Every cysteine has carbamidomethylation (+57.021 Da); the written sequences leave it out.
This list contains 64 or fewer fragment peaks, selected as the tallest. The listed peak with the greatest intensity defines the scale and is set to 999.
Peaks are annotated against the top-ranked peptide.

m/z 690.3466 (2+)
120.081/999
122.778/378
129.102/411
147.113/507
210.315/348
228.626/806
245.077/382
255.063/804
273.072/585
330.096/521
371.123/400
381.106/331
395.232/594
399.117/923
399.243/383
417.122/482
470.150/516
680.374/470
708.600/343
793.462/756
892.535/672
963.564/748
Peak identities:
147.113: y1
395.232: y3
680.374: y5
793.462: y6
892.535: y7
963.564: y8
273.072: b2
330.096: b3
417.122: b4
129.102: y1-H2O
255.063: b2-H2O
399.117: b4-H2O
470.150: b5-H2O
245.077: a2
399.243: internal VIW
120.081: imm. F
What it could be: {"[+42.0106]-DDGSAVIWVTFK": "high, 90%"}
Mods: acetylation on the N-terminus; Molecular formula: C64H94N14O20; Precursor mass error: +1.3 ppm; Intensity explained: 79%; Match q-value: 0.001; Protein: Coactosin-like protein (COTL1, Q14019); Organism: Homo sapiens; Stretches of unproven order: D1-D2, W8-V9, T10-F11

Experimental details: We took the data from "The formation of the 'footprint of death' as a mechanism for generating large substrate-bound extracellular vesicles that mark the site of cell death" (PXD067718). Species sampled: Homo sapiens. The sample: strain: A431; treatment: BH3-mimetic cocktail (ABT-737 plus S63845); dose: 2.5 µM ABT-737, 0.5 µM S63845. Proteolysis was carried out with trypsin. MS2 spectra: HCD, acquired on Orbitrap Eclipse.